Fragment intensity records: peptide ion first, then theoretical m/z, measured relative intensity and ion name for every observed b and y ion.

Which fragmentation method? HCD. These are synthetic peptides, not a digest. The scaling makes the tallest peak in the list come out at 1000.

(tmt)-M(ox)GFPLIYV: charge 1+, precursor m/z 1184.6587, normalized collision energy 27
377.206 <160> [b1], 394.234 <20> [y3], 434.227 <70> [b2], 581.295 <1000> [b3], 604.370 <170> [y5],
678.348 <40> [b4], 751.439 <20> [y6], 791.432 <370> [b5], 904.516 <810> [b6], 1067.580 <320> [b7]

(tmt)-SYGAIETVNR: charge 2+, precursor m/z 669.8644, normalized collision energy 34
175.119 <1000> [y1], 289.162 <131> [y2], 317.202 <707> [b1], 388.230 <101> [y3], 480.266 <354> [b2],
489.278 <899> [y4], 537.287 <242> [b3], 608.324 <788> [b4], 618.321 <141> [y5], 721.408 <626> [b5],
731.405 <151> [y6], 802.442 <101> [y7], 850.451 <778> [b6], 859.463 <485> [y8], 951.498 <444> [b7],
1022.527 <444> [y9], 1050.567 <182> [b8], 1164.610 <283> [b9]

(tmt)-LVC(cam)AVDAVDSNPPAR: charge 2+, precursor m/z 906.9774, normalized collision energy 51
175.119 <540> [y1], 246.156 <40> [y2], 343.209 <120> [y3], 343.254 <1000> [b1], 440.262 <380> [y4],
442.323 <400> [b2], 554.305 <30> [y5], 602.353 <330> [b3], 641.337 <150> [y6], 673.390 <220> [b4],
772.459 <40> [b5], 887.486 <160> [b6], 926.469 <20> [y9], 958.523 <20> [b7]

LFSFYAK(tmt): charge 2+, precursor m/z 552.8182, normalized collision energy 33
261.160 <390> [b2], 348.192 <180> [b3], 376.276 <410> [y1], 379.226 <20> [y4++], 447.313 <1000> [y2],
495.260 <10> [b4], 610.376 <930> [y3], 757.445 <290> [y4], 844.477 <680> [y5], 991.545 <30> [y6]

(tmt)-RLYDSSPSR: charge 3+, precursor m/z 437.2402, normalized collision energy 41
175.119 <790> [y1], 180.106 <110> [y3++], 193.639 <470> [b1++], 250.181 <60> [b2++], 262.151 <170> [y2],
331.713 <70> [b3++], 359.204 <770> [y3], 386.271 <100> [b1], 389.226 <850> [b4++], 432.742 <270> [b5++],
446.236 <320> [y4], 476.258 <230> [b6++], 499.355 <50> [b2], 533.268 <1000> [y5], 648.295 <380> [y6],
662.419 <50> [b3], 777.446 <210> [b4], 811.358 <190> [y7], 864.478 <70> [b5], 951.510 <60> [b6]

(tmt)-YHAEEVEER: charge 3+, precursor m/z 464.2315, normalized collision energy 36
175.119 <310> [y1], 265.650 <1000> [b2++], 301.168 <250> [b3++], 304.162 <420> [y2], 365.690 <330> [b4++],
393.234 <660> [b1], 430.211 <240> [b5++], 433.204 <240> [y3], 479.745 <10> [b6++], 499.731 <40> [y8++],
530.292 <750> [b2], 532.273 <320> [y4], 601.330 <130> [b3], 661.315 <440> [y5], 730.372 <70> [b4],
790.358 <400> [y6], 859.415 <70> [b5], 861.395 <170> [y7]

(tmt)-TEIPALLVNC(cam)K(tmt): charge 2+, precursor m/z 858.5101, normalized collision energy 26
331.218 <90> [b1], 376.276 <60> [y1], 460.260 <480> [b2], 536.306 <90> [y2], 572.341 <80> [y8++],
573.345 <840> [b3], 628.884 <10> [y9++], 650.349 <200> [y3], 670.397 <20> [b4], 741.434 <70> [b5],
749.418 <150> [y4], 854.518 <120> [b6], 862.502 <130> [y5], 967.603 <120> [b7], 975.586 <60> [y6],
1046.623 <50> [y7], 1066.671 <100> [b8], 1143.676 <1000> [y8], 1180.714 <40> [b9], 1256.760 <130> [y9],
1340.745 <20> [b10], 1385.802 <70> [y10]

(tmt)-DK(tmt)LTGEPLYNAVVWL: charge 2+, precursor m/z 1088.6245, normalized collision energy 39
318.181 <70> [y2], 345.197 <140> [b1], 600.355 <990> [b7++], 656.897 <1000> [b8++], 702.455 <90> [b2],
738.429 <360> [b9++], 795.451 <660> [b10++], 815.539 <70> [b3], 830.969 <230> [b11++], 880.503 <20> [b12++],
916.587 <50> [b4], 973.608 <60> [b5], 1102.651 <270> [b6], 1199.704 <30> [b7], 1312.788 <60> [b8],
1475.851 <20> [b9], 1589.894 <20> [b10]

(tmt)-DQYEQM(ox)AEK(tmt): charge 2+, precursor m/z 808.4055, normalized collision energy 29
345.197 <1000> [b1], 376.276 <910> [y1], 473.256 <480> [b2], 505.318 <430> [y2], 576.355 <450> [y3],
636.319 <440> [b3], 723.391 <120> [y4], 765.362 <840> [b4], 851.449 <560> [y5], 893.420 <390> [b5],
980.492 <430> [y6], 1040.456 <140> [b6], 1111.493 <120> [b7], 1143.555 <330> [y7], 1240.535 <690> [b8],
1271.614 <490> [y8]

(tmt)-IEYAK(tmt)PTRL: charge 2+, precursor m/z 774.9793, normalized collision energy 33
288.203 <70> [y2], 343.254 <780> [b1], 472.297 <620> [b2], 486.303 <400> [y4], 532.331 <180> [b5++],
539.335 <350> [y7++], 603.856 <70> [y8++], 635.360 <190> [b3], 706.397 <180> [b4], 709.432 <1000> [b8++],
843.561 <180> [y5], 914.598 <280> [y6], 1063.655 <210> [b5], 1077.662 <380> [y7], 1206.704 <670> [y8]

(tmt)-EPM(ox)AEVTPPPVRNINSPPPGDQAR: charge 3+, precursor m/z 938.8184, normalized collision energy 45
175.119 <530> [y1], 246.156 <90> [y2], 322.162 <20> [y6++], 359.213 <920> [b1], 370.688 <30> [y7++],
374.215 <1000> [y3], 419.214 <20> [y8++], 456.266 <120> [b2], 489.242 <60> [y4], 546.263 <20> [y5],
603.301 <70> [b3], 643.316 <130> [y6], 674.338 <70> [b4], 740.369 <320> [y7], 760.900 <10> [y14++],
775.416 <40> [b12++], 803.381 <140> [b5], 809.426 <50> [y15++], 837.421 <540> [y8], 857.953 <50> [y16++],
902.449 <30> [b6], 906.479 <270> [y17++], 924.453 <150> [y9], 957.003 <30> [y18++], 989.517 <20> [b16++],
1003.497 <40> [b7], 1006.537 <50> [y19++], 1038.496 <150> [y10], 1071.059 <10> [y20++], 1106.577 <70> [y21++],
1135.096 <10> [b19++], 1151.580 <80> [y11], 1197.602 <40> [b9], 1265.623 <100> [y12], 1421.724 <20> [y13]

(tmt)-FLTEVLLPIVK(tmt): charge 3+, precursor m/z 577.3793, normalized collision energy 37
343.244 <260> [y4++], 376.276 <370> [y1], 377.239 <60> [b1], 475.344 <740> [y2], 490.323 <100> [b2],
588.428 <220> [y3], 591.370 <70> [b3], 685.481 <1000> [y4], 720.413 <650> [b4], 798.565 <50> [y5],
819.481 <850> [b5], 911.649 <20> [y6], 932.565 <610> [b6], 1045.650 <110> [b7]